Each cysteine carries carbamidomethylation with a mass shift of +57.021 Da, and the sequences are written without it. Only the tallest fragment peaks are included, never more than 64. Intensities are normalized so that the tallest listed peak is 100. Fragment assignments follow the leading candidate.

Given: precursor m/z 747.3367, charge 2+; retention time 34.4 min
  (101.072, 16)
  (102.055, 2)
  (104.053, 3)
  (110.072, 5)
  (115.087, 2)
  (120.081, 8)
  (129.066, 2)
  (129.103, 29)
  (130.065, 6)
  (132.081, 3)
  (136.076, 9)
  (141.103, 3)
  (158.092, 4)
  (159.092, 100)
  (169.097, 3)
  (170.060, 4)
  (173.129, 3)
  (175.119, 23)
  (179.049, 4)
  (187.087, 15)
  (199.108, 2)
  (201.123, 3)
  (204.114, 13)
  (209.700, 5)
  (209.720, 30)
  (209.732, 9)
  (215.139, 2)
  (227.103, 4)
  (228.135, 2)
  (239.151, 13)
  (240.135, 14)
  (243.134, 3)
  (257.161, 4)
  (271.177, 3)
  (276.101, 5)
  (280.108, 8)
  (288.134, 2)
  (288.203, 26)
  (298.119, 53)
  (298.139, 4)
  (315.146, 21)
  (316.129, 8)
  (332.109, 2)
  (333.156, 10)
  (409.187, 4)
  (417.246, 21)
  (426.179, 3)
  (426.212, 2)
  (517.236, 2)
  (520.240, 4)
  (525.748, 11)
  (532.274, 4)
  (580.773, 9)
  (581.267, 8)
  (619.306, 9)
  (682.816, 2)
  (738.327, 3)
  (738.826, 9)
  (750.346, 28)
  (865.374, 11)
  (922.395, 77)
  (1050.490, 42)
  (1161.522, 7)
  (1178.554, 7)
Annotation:
immonium Q 101.07
a1 102.06
immonium M 104.05
y1-NH3 158.09
immonium W 159.09
y1 175.12
internal EL-CO 215.14
internal EL 243.13
internal QK 257.16
y2-NH3 271.18
a2 288.13
y2 288.20
b2-H2O 298.12
internal WQ 315.15
b2 316.13
internal SDE 332.11
y3 417.25
b3-H2O 426.18
y9-NH3 2+ 517.24
y9 2+ 525.75
y4 532.27
y10-H2O 2+ 580.77
y10-NH3 2+ 581.27
y5 619.31
y11 2+ 682.82
parent-H2O 2+ 738.33
parent-NH3 2+ 738.83
y6 750.35
y7 865.37
y8 922.40
y9 1050.49
y10-NH3 1161.52
y10 1178.55
Sequences that fit: {"[+42.0106]-SWQKGDMSDELR": 0.99}
Modified residues: acetylation on the N-terminus
Formula: C62H96N18O23S
Calculated mass: 1492.6616 Da
Precursor mass error: -1.9 ppm
Backbone bonds with an ion: 11 of 11
Neutral mass: 1492.659 Da
Stretches of unproven order: none

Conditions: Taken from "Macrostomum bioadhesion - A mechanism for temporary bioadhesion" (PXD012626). Sample organism: Macrostomum lignano. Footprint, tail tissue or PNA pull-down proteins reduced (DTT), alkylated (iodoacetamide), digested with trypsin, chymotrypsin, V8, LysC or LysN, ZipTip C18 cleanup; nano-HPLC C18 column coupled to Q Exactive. Conditions of this sample: strain: DV1. Proteolysis: trypsin. Data were collected with HCD fragmentation on Q Exactive.